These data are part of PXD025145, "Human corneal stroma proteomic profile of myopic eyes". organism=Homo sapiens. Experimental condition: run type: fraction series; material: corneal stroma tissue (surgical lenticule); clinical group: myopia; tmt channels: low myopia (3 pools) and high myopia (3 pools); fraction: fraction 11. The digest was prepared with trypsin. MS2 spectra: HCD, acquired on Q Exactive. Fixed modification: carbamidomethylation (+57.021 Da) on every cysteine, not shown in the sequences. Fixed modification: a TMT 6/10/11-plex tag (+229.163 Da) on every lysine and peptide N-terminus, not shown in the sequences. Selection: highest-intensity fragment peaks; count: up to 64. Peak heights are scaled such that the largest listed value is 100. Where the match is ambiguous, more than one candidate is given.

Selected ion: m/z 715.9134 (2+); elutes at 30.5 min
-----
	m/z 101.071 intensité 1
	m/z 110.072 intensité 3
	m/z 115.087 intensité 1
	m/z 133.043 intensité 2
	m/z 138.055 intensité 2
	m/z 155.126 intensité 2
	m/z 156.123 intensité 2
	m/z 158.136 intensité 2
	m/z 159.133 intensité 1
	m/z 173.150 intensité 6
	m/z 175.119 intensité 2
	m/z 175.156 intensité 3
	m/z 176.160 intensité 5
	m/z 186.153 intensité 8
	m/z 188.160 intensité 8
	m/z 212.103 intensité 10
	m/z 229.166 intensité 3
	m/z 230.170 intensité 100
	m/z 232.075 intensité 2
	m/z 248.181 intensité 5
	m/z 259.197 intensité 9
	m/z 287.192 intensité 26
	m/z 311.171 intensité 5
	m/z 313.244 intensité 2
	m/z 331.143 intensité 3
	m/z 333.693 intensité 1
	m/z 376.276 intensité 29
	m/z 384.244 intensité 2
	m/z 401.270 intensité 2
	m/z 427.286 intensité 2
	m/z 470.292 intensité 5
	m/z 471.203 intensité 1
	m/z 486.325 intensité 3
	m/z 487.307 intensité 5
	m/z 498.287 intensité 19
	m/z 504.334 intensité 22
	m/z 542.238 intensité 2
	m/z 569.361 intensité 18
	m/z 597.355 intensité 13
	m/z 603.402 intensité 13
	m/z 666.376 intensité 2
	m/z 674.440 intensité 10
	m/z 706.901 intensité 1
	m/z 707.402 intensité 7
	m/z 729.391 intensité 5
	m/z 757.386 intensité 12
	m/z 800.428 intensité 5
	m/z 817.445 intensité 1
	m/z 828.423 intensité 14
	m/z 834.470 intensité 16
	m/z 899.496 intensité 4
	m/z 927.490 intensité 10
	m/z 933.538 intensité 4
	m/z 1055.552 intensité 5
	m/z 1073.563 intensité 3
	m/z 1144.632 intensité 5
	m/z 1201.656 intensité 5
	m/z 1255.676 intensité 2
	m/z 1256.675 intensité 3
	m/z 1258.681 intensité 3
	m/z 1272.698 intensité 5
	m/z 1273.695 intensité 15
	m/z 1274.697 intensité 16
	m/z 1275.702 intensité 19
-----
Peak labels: 230.170 (intact tag), 376.276 (y1), 287.192 (b1), 504.334 (y2), 498.287 (b3), 569.361 (a4), 834.470 (y5), 828.423 (b6), 603.402 (y3), 597.355 (b4), 757.386 (b5), 674.440 (y4), 212.103 (int. PN), 927.490 (b7), 259.197 (a1), 707.402 (precursor-NH3 2+), 800.428 (a6), 729.391 (a5), 487.307 (y2-NH3), 311.171 (int. PNV), 470.292 (a3), 1055.552 (b8), 1144.632 (y8), 899.496 (a7), 933.538 (y6), 331.143 (int. VCA), 486.325 (y2-H2O), 232.075 (int. CA), 542.238 (int. PNVCA), 384.244 (b2), 133.043 (immonium C(cam)), 706.901 (precursor-H2O 2+), 817.445 (y5-NH3), 101.071 (immonium Q), 471.203 (int. PNVC)
Top candidate: GPNVCAVQK - 99%
Modifications: only the fixed ones
Chemical formula: C56[13C]8H109N15[15N]2O17S
Cleavages seen: 8 of 8
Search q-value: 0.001
From protein: Transforming growth factor-beta-induced protein ig-h3 (TGFBI, Q15582)
Location: 45-53
Organism: Homo sapiens